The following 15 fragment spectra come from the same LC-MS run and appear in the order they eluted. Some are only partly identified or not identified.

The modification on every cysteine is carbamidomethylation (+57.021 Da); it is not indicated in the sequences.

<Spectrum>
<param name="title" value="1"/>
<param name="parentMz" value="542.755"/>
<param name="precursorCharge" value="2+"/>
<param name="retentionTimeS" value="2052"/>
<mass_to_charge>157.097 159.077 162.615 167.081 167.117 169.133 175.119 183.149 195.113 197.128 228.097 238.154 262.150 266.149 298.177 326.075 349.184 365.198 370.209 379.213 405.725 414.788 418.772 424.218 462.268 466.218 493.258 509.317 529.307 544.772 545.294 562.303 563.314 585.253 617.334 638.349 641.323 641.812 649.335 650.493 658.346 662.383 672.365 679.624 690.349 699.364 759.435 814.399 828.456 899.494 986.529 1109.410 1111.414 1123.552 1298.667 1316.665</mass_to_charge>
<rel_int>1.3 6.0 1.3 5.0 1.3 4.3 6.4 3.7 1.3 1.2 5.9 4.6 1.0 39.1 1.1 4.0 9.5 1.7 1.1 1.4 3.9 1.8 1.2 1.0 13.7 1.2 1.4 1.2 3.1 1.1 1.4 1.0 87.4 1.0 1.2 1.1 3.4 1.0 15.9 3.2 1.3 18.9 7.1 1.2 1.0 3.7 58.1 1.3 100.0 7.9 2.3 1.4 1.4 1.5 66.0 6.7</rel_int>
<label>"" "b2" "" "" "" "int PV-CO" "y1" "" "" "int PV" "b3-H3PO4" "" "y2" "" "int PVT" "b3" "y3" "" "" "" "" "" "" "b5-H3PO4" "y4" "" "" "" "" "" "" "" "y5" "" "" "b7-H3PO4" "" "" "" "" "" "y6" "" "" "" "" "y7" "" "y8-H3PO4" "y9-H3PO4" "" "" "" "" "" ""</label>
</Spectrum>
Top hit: SAS[Phospho]PVTLSSR, 99%
Matched intensity: 62%
Cleavage: one end was not made by the enzyme

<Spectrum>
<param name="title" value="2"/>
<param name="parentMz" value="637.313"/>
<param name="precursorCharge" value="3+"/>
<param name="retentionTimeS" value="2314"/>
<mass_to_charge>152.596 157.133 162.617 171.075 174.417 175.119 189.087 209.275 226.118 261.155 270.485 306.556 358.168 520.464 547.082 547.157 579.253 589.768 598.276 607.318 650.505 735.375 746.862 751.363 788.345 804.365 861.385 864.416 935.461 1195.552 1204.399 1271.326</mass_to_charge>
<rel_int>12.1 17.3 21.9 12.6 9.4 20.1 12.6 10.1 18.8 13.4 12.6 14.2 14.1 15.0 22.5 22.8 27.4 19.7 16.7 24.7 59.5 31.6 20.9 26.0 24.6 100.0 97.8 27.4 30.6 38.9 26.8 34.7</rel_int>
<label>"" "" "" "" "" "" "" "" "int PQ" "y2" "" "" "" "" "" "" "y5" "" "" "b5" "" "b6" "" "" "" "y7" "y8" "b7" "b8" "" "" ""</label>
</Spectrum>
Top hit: HQIEVQEALGPQACSNK at M+1, 99%
Matched intensity: 43%

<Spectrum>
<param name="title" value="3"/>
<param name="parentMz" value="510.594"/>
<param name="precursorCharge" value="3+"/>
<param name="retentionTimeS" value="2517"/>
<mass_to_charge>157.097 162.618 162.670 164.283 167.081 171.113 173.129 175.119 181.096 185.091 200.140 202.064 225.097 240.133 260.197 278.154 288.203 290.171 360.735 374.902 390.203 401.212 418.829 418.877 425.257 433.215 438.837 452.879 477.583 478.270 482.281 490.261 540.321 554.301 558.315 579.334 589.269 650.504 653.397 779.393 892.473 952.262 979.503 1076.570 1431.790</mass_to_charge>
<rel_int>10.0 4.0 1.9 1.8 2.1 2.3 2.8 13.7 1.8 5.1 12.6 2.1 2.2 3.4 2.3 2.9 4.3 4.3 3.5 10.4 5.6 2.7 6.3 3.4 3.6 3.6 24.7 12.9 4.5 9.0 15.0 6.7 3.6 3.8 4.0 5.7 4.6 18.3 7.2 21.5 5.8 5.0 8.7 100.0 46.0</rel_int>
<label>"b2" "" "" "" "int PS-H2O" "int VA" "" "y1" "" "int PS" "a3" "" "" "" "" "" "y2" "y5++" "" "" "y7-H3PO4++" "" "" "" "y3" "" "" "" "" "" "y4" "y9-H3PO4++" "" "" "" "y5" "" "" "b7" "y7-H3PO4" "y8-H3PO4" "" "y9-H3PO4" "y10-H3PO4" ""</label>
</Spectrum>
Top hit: GVAKPSIMS[Phospho]PGHLR, 99%
Matched intensity: 55%
Cleavage: one end was not made by the enzyme

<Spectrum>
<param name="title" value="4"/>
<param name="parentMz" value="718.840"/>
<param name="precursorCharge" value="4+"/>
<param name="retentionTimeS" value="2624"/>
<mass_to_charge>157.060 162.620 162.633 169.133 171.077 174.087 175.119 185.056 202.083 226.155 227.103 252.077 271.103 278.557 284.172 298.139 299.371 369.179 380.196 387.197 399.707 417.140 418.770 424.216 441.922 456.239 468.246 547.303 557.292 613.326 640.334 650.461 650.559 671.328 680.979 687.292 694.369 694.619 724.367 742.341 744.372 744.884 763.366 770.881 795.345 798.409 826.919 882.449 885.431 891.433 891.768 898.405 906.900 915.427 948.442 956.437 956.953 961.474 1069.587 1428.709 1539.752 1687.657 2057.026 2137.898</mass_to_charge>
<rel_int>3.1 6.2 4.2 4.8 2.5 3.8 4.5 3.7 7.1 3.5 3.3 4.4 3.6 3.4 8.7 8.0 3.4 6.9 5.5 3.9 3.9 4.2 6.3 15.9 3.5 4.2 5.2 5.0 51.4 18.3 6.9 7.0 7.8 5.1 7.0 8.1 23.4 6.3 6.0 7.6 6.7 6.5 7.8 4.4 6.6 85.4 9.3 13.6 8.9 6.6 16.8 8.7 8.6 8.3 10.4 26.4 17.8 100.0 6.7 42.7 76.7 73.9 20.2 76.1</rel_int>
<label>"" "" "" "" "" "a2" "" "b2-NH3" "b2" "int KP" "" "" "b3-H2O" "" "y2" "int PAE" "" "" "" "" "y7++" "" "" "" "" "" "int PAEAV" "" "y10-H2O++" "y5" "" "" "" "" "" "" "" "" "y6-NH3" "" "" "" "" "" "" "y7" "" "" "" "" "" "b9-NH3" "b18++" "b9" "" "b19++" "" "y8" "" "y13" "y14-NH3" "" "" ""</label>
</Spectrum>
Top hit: NSSYVHGGLDNN[Deamidated]GKPAEAVYGQSEIHK, 75% / NSSYVHGGLDN[Deamidated]NGKPAEAVYGQSEIHK, 10%

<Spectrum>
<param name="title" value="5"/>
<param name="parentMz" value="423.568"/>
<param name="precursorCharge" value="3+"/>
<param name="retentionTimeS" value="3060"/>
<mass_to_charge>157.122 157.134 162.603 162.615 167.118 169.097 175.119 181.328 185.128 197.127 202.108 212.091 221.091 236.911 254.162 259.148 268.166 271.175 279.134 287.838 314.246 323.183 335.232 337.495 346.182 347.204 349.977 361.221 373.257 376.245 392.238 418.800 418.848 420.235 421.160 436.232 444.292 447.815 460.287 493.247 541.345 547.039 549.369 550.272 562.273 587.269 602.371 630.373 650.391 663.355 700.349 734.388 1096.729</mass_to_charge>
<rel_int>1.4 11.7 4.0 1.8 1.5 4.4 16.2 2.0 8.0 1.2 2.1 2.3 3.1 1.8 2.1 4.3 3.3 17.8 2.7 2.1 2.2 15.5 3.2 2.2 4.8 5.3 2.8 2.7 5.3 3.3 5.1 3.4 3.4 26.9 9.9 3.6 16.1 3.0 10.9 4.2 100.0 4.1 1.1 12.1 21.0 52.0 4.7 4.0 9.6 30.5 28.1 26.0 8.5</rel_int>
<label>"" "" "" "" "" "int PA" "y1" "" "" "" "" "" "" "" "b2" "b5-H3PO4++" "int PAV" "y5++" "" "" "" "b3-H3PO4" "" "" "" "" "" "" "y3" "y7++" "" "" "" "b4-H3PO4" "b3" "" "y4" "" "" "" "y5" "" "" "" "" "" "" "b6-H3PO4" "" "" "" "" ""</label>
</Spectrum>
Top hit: PRS[Phospho]PPLPAVVR, 99%
Matched intensity: 43%

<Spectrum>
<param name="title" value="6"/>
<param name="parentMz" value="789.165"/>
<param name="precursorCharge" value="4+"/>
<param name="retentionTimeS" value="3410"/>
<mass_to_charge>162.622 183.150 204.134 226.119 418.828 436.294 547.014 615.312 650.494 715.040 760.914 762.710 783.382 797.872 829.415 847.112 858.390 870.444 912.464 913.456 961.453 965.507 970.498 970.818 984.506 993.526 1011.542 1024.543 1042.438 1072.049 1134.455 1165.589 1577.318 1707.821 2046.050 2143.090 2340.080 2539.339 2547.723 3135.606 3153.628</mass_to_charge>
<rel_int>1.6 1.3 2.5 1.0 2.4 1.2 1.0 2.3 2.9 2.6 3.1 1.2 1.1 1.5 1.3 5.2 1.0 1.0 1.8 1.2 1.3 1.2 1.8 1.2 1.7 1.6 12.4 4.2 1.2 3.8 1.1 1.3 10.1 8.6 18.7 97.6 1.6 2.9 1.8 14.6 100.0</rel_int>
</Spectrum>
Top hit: unassigned

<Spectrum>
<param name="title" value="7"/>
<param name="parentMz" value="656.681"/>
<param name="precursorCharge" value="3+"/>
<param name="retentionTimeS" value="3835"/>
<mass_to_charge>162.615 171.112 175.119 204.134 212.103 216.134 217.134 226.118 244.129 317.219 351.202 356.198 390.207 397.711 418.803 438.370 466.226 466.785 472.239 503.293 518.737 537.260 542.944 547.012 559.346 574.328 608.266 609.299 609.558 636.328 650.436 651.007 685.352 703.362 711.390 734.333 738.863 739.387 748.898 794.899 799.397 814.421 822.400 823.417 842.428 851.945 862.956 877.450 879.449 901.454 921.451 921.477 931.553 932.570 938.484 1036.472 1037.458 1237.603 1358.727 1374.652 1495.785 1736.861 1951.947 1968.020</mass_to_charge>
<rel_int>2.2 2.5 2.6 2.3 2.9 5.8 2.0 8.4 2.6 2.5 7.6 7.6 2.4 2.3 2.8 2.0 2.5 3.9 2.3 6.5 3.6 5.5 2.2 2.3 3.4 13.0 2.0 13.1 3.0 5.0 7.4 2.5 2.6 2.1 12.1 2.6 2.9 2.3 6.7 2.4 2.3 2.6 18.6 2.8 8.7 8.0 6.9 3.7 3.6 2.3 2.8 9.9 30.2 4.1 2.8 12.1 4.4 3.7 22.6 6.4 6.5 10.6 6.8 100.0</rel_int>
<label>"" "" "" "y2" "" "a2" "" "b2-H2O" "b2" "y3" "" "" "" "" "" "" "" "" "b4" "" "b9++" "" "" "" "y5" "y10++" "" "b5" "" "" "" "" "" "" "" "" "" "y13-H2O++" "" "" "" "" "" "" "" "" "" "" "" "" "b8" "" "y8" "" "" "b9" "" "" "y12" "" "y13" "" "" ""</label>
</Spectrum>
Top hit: DKDIHPNTDPFKIELGK at M+1, 99%
Matched intensity: 29%

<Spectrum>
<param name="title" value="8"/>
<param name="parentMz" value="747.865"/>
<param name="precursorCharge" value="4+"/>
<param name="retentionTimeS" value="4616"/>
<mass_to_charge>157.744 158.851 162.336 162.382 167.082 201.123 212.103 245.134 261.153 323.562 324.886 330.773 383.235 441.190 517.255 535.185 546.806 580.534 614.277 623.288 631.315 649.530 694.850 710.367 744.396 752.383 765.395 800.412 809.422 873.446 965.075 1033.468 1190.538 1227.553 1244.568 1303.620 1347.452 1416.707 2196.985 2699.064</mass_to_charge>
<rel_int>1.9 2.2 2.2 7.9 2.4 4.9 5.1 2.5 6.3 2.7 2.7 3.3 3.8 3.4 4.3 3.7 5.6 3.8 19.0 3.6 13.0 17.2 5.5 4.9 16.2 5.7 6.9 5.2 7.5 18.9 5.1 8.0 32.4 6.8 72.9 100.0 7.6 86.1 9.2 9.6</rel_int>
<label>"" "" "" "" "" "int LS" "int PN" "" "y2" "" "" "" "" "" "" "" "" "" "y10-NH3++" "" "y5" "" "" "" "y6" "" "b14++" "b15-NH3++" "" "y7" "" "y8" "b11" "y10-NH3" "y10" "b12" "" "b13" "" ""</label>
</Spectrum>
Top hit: ACHGGHKDVVEILLSQPNCELNQQNK, 90%
Matched intensity: 76%
Cleavage: one end was not made by the enzyme

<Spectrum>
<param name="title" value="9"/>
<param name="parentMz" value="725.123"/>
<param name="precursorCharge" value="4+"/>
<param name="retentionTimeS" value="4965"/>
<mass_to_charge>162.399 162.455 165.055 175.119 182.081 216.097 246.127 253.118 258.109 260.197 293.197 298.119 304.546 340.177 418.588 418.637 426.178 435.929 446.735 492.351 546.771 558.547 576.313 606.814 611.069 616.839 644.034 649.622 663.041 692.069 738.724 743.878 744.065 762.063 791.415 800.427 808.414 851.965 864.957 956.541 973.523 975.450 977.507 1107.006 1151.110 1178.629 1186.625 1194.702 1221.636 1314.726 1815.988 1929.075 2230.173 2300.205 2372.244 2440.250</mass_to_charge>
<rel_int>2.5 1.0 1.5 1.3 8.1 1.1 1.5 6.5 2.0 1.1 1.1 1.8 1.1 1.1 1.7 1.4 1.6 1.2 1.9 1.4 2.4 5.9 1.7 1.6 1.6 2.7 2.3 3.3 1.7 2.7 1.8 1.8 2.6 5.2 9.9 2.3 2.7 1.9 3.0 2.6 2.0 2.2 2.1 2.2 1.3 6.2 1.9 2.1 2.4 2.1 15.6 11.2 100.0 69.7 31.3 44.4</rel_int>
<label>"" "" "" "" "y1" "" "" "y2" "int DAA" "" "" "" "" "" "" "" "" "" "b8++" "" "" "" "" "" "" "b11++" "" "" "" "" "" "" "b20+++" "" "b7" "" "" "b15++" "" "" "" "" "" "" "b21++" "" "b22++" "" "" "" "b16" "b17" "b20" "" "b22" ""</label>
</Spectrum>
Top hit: NNKPVHTTILNPHVHLIGEDAACIAY, 90%
Matched intensity: 50%
Cleavage: one end was not made by the enzyme

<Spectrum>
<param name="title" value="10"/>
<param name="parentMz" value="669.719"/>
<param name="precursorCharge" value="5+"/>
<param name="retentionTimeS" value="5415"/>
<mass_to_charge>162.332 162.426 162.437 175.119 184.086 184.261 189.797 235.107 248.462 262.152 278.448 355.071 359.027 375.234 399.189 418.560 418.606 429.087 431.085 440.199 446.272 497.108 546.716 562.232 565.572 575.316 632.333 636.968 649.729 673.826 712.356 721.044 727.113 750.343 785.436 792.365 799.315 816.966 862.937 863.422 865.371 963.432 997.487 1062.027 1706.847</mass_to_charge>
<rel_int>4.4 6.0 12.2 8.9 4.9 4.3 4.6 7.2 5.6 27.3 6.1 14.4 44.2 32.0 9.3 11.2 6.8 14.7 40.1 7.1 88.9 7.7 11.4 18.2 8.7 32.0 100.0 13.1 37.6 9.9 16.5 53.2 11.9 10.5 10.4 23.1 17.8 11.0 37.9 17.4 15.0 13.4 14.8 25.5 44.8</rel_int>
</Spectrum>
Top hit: unknown

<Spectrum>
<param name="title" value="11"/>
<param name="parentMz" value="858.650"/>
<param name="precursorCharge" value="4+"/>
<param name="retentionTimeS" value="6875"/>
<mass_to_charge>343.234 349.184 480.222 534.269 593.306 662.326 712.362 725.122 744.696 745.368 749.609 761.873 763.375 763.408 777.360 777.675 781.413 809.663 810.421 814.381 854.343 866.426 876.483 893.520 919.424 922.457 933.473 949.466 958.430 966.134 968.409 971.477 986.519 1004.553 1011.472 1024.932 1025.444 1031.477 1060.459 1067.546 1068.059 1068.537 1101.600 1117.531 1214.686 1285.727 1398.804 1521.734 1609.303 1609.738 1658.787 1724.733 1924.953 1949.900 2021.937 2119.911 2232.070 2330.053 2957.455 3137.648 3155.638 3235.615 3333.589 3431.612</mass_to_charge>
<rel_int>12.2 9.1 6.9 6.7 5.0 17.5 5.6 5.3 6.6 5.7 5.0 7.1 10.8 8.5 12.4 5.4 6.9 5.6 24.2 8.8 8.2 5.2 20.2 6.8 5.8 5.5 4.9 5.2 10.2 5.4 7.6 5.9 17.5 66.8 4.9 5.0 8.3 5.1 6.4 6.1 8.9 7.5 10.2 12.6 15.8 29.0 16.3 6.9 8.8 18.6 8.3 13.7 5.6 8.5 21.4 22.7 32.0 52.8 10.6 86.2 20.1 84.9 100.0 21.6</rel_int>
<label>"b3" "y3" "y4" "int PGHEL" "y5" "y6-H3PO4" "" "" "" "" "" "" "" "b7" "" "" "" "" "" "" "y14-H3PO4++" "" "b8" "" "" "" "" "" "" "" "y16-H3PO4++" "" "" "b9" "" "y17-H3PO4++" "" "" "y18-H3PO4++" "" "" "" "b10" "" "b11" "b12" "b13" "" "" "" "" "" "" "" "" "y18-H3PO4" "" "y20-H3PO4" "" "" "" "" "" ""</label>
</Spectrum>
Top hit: KLTPGHELQPLALIDARPCS[Phospho]RAS[Phospho]S[Phospho]LMSSR, 80% / none of these, 20%

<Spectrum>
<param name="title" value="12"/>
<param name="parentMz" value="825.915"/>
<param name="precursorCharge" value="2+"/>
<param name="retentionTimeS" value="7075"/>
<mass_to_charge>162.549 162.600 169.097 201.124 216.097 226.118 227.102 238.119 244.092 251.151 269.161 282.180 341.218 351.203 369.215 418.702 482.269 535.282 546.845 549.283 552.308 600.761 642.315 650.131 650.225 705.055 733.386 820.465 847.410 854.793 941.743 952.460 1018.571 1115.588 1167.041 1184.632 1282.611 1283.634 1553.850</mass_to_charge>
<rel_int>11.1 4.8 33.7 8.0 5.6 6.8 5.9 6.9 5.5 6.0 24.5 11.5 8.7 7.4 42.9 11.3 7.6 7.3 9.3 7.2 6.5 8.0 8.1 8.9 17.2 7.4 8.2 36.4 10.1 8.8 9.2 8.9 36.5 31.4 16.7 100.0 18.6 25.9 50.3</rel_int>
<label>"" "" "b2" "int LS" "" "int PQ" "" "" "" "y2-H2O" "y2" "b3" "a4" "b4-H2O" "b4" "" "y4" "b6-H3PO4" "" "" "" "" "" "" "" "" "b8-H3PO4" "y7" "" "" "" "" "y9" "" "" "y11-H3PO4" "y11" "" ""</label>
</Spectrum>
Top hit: PALSPS[Phospho]PTPQINVHL, 98%
Matched intensity: 56%

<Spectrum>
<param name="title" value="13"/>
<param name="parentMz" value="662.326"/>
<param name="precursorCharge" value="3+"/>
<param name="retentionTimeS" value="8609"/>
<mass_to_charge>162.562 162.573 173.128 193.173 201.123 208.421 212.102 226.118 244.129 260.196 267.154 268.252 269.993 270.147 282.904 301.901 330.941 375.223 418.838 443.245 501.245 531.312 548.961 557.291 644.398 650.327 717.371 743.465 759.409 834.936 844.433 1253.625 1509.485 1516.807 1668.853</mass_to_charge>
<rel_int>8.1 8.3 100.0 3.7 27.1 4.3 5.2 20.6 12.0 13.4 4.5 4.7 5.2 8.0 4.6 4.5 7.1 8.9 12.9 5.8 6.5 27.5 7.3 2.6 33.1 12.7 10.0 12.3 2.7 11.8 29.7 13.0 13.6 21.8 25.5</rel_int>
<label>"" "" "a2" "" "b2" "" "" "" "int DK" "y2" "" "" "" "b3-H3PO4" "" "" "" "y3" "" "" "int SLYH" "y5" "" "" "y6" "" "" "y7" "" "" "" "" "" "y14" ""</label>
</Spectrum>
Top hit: SLS[Phospho]TSGESLYHVLGVDKL, 35% / SLSTSGES[Phospho]LYHVLGVDKL, 20% / SLSTS[Phospho]GESLYHVLGVDKL, 20% / SLST[Phospho]SGESLYHVLGVDKL, 10% / none of these, 15%
Positional isomers that this scan does not fully resolve.

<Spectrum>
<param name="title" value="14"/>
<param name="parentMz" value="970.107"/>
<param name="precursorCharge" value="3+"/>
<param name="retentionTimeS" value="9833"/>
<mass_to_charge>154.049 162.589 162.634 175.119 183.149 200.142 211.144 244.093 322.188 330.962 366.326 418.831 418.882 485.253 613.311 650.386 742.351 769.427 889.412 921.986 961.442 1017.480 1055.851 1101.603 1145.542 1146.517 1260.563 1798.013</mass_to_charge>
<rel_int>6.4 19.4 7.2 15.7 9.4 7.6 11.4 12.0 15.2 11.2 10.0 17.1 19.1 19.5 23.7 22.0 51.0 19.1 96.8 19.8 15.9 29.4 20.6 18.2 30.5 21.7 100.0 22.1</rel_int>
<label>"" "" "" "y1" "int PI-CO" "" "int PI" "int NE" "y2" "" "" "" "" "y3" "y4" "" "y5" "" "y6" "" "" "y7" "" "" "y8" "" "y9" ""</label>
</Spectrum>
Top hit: NNNECWKPITDYIDQQFEQYFR, 90%
Matched intensity: 62%
Cleavage: one end was not made by the enzyme

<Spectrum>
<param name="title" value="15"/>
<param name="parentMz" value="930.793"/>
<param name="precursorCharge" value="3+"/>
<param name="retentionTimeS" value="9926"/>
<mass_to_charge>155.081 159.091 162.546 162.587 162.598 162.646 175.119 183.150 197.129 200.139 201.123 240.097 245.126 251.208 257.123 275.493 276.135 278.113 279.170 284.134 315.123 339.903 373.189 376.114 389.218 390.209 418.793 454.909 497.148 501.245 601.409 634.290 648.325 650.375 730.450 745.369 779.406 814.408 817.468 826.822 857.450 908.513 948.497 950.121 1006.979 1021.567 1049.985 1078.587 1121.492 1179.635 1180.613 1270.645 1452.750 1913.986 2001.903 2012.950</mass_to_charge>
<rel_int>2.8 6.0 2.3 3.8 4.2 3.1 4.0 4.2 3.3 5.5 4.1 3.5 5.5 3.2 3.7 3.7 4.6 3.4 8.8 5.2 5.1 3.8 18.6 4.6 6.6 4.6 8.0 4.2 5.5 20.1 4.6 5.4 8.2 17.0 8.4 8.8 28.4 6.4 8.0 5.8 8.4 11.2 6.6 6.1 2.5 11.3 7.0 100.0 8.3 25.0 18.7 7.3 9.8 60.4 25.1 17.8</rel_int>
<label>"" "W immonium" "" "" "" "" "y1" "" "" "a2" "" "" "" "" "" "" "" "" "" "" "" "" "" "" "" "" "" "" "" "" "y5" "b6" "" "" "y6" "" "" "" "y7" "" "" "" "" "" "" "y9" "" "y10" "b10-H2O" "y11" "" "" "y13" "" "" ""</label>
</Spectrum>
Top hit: NISFDGKPVT[Phospho]PTSWTGGFSEILSLR at M+1, 75% / NIS[Phospho]FDGKPVTPTSWTGGFSEILSLR at M+1, 10% / none of these, 15%
Positional isomers that this scan does not fully resolve.

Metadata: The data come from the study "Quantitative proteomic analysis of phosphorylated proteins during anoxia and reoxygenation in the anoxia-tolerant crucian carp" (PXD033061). Species: Carassius carassius. Experimental condition: material: brain; extract: phosphopeptides (TiO2 enrichment). The proteins were cleaved with trypsin. The mass spectrometer used for acquisition was Q Exactive.